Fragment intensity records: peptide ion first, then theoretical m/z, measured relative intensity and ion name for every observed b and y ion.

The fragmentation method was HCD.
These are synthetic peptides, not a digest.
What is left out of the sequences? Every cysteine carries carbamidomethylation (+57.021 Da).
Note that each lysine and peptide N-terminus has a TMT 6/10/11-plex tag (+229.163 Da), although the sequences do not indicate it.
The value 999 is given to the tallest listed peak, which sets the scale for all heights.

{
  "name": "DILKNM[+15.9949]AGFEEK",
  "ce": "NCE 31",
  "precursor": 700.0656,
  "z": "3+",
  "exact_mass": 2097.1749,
  "peaks": [[345.197,624,"b1"],[376.276,500,"y1"],[458.281,375,"b2"],[464.815,500,"b4^2"],[505.318,500,"y2"],[521.837,562,"b5^2"],[571.365,250,"b3"],[595.354,437,"b6^2"],[630.873,500,"b7^2"],[634.361,500,"y3"],[659.384,312,"b8^2"],[732.918,437,"b9^2"],[764.416,187,"y9^2"],[781.429,312,"y4"],[797.439,250,"b10^2"],[820.958,250,"y10^2"],[838.451,999,"y5"],[861.960,250,"b11^2"],[877.500,312,"y11^2"],[909.488,624,"y6"],[928.623,62,"b4"],[1170.566,125,"y8"]]
}

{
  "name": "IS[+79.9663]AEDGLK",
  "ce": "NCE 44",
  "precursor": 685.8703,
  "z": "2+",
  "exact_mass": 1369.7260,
  "peaks": [[343.254,480,"b1"],[376.276,999,"y1"],[489.360,110,"y2"],[546.381,699,"y3"],[661.408,150,"y4"],[790.451,70,"y5"],[861.488,80,"y6"]]
}

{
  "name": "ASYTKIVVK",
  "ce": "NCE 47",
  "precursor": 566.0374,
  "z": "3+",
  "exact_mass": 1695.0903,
  "peaks": [[301.207,559,"b1"],[344.252,20,"y4^2"],[376.276,999,"y1"],[388.239,539,"b2"],[475.344,599,"y2"],[505.308,490,"b5^2"],[522.881,70,"y5^2"],[551.303,310,"b3"],[561.850,210,"b6^2"],[573.405,70,"y6^2"],[574.413,450,"y3"],[611.384,120,"b7^2"],[652.350,230,"b4"],[654.936,30,"y7^2"],[660.918,30,"b8^2"],[687.497,200,"y4"],[698.452,40,"y8^2"],[1009.608,30,"b5"],[1122.692,20,"b6"]]
}

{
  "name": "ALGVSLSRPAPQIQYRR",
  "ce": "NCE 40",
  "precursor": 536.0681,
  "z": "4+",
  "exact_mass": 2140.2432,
  "peaks": [[166.114,10,"y2^2"],[175.119,779,"y1"],[247.645,30,"y3^2"],[301.207,270,"b1"],[311.675,40,"y4^2"],[331.220,20,"y2"],[368.217,50,"y5^2"],[376.881,10,"y9^3"],[414.291,230,"b2"],[428.914,10,"y10^3"],[432.246,10,"y6^2"],[457.925,20,"y11^3"],[471.313,999,"b3"],[480.772,330,"y7^2"],[494.283,70,"y3"],[495.620,20,"y12^3"],[507.319,210,"b8^2"],[516.291,120,"y8^2"],[524.630,20,"y13^3"],[555.845,40,"b9^2"],[557.653,30,"y14^3"],[564.817,669,"y9^2"],[570.381,470,"b4"],[576.660,80,"y15^3"],[591.364,759,"b10^2"],[614.355,190,"y16^3"],[622.342,110,"y4"],[639.890,30,"b11^2"],[656.384,90,"b16^3"],[657.413,460,"b5"],[686.384,30,"y11^2"],[703.919,420,"b12^2"],[735.426,90,"y5"],[742.926,30,"y12^2"],[760.462,40,"b13^2"],[786.442,280,"y13^2"],[824.491,40,"b14^2"],[835.976,50,"y14^2"],[857.529,60,"b7"],[863.485,20,"y6"],[864.487,200,"y15^2"],[906.022,20,"b15^2"],[921.029,70,"y16^2"],[960.537,60,"y7"],[1031.574,10,"y8"],[1128.627,40,"y9"]]
}